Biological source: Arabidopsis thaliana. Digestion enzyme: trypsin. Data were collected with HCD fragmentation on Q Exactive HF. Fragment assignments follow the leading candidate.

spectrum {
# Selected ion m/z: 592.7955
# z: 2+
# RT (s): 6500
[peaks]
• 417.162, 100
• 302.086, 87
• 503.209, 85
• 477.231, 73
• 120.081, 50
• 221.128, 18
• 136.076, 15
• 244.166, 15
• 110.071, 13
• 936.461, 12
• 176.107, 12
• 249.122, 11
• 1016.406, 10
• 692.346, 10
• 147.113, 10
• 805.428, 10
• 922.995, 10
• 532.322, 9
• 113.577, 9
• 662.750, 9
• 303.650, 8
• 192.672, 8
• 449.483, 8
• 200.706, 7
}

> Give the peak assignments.
147.113 y1
244.166 y2
692.346 y5
805.428 y6
936.461 y7
249.122 b2
221.128 a2
120.081 immonium F

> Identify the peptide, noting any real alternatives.
1. FTMIDFWPK (0.99)

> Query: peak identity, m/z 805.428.
At m/z 805.428 the ion is y6, which denotes the last 6 residues (IDFWPK), charge 1+.

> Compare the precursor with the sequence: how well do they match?
The error is +2.4 ppm, given a calculated m/z of 592.7941.

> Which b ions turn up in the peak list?
b2.

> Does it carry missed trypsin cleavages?
Count: 0.